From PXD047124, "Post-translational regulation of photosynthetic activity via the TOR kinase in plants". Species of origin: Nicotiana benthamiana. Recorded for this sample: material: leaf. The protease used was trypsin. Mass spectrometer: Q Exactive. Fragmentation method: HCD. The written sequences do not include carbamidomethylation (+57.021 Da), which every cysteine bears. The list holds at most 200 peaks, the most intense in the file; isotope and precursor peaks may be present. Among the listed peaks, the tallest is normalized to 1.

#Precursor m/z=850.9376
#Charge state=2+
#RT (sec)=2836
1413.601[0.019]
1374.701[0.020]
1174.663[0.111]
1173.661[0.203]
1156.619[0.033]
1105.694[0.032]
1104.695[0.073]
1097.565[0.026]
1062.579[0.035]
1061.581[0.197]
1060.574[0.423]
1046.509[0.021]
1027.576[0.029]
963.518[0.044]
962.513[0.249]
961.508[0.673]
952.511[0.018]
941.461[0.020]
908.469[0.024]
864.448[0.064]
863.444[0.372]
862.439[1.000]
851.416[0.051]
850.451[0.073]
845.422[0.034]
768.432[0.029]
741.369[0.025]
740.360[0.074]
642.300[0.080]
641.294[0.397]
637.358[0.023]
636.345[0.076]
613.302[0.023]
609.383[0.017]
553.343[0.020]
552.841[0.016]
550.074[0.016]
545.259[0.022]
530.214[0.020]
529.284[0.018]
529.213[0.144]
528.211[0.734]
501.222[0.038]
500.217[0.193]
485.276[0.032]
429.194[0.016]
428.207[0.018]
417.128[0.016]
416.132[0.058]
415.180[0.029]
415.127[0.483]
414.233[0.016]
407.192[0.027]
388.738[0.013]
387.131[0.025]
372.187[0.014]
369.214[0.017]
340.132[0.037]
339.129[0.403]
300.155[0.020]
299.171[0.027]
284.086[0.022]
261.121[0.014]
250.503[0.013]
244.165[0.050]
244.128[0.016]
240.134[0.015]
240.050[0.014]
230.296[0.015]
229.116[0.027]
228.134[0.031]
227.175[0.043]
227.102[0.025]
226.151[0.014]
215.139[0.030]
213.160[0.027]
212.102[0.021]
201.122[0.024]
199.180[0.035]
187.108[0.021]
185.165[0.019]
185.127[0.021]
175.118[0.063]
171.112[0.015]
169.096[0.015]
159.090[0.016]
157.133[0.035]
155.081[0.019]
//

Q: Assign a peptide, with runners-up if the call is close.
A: [Gln->pyro-Glu]-QGDMLLVVPEGYAAVR [firm, 99%]

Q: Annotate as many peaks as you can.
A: [(175.12, "y(1)"), (636.35, "y(6)"), (862.44, "y(8)"), (961.51, "y(9)"), (1060.57, "y(10)"), (1173.66, "y(11)"), (284.09, "b(3)"), (415.13, "b(4)"), (528.21, "b(5)"), (641.29, "b(6)"), (740.36, "b(7)"), (387.13, "a(4)"), (500.22, "a(5)"), (613.30, "a(6)"), (171.11, "internal AV"), (185.17, "internal LV-CO"), (199.18, "internal LL-CO"), (213.16, "internal LV"), (227.10, "internal PE"), (227.18, "internal LL"), (416.13, "b(4) M+1"), (501.22, "a(5) M+1"), (529.21, "b(5) M+1"), (530.21, "b(5) M+2"), (642.30, "b(6) M+1"), (741.37, "b(7) M+1"), (863.44, "y(8) M+1"), (864.45, "y(8) M+2"), (962.51, "y(9) M+1"), (963.52, "y(9) M+2"), (1061.58, "y(10) M+1"), (1062.58, "y(10) M+2"), (1174.66, "y(11) M+1")]

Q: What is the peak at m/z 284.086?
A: The ion b(3) accounts for m/z 284.086: the first 3 residues (QGD), charge 1+.

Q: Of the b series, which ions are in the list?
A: b3, b4, b5, b6 and b7.